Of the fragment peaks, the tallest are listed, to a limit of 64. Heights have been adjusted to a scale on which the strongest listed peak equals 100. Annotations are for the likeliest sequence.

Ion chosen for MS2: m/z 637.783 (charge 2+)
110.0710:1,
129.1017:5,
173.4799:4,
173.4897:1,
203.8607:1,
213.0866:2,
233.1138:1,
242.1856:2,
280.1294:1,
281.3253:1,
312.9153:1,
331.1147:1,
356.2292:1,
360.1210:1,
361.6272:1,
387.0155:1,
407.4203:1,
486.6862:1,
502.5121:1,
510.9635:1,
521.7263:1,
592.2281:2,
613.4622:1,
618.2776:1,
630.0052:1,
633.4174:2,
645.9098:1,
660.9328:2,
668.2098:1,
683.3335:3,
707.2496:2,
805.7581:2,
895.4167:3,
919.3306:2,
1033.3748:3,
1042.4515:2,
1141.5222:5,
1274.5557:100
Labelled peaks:
233.11,y2
592.23,y5
707.25,y6
919.33,y8
1033.37,y9
242.19,b2
356.23,b3
683.33,b6
895.42,b8
1042.45,b9
521.73,b9++
1141.52,b10
1274.56,precursor
Top candidate: LKNPDDPDM(+15.99)VD
Match confidence: near certain
Theoretical neutral mass: 1273.5496 Da; Intensity explained: 77%; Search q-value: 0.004; Source protein: Filaggrin (FLG, P20930); Protein's organism: Homo sapiens; Observed mass: 1273.551 Da

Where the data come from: The sample originates from Homo sapiens. Experimental condition: run type: fraction series; strain: SK-N-MC expressing HLA-A*02:01; material: cells; health: Ewing sarcoma; treatment: untreated; extract: HLA class I peptides (bb7.2 immunoprecipitation); fraction: 7. No digest: the peptides were measured without adding a protease. Acquired on Orbitrap Fusion.